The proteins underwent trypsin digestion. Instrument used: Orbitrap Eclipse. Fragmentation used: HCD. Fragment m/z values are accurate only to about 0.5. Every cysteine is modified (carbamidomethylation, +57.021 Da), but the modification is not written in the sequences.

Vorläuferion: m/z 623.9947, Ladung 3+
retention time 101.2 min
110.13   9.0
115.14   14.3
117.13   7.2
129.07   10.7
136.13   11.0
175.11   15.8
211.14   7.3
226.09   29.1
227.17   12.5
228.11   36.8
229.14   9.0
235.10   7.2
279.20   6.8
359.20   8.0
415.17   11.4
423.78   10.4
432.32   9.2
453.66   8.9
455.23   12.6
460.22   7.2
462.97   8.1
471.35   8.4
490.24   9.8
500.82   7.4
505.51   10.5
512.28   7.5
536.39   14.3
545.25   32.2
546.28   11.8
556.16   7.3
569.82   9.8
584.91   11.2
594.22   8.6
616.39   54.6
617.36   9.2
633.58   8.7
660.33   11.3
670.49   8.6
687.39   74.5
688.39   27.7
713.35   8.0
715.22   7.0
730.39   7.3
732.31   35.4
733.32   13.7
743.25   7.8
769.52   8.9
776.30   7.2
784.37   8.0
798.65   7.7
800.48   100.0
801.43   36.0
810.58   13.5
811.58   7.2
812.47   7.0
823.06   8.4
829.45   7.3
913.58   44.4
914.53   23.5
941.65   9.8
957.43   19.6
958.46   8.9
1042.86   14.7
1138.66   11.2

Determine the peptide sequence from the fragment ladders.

For precursor m/z 623.9947 and charge 3+: neutral mass 1868.962 Da.

Reading the y ions from the C-terminus, with water plus a proton (19.018) as the start:
y1 175.11: +156.09 = R
y3 432.32: +257.21 = a gap consistent with A + W, or C(+57.02) + P, or E + K/Q, or R + T
y4 545.25: +112.93 = L/I
y5 616.39: +71.14 = A
y6 687.39: +71.00 = A
y7 800.48: +113.09 = L/I
y8 913.58: +113.10 = L/I
y10 1138.66: +225.08 = a gap consistent with K/Q + P
From the final y ion to the full peptide (MH+): 731.31 = a gap, not read here

b series, reading in from the N-terminus, initial value a proton (1.007):
b2 228.11: +227.10 = a gap consistent with A + R, or K/Q + V, or L/I + N
b3 359.20: +131.09 = M
b4 490.24: +131.04 = M
b6 732.31: +242.07 = a gap consistent with E + L/I, or K/Q + N
b7 829.45: +97.14 = P
b8 957.43: +127.98 = K/Q

From these steps alone: (227.10 Da)MM(242.07 Da)P(K/Q)LLAAL(257.21 Da)R. Leu and Ile weigh the same, so both are written L.

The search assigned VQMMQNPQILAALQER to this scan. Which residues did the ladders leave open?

The gap of 227.10 is VQ, calculated 227.127.
The gap of 242.07 is QN, calculated 242.102.
The gap of 257.21 is QE, calculated 257.101.
Peptide mass: 1868.960 Da (calculated).

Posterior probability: 99%
Labelled peaks: y7 at 800.48, y6 at 687.39, y5 at 616.39, y8 at 913.58, b2 at 228.11, y7 13C at 801.43, b6 at 732.31, y4 at 545.25, y6 13C at 688.39, y8 13C at 914.53, b8 at 957.43, y1 at 175.11, b6 13C at 733.32, y4 13C at 546.28, y3-NH3 or b7++ at 415.17, y10 at 1138.66, y10++ at 569.82, b4 at 490.24, y5 13C at 617.36, y3 at 432.32, b8 13C at 958.46, b14++ at 784.37, b3 at 359.20, y9-H2O++ at 512.28, b7 at 829.45, b2-NH3 at 211.14, b6-NH3 at 715.22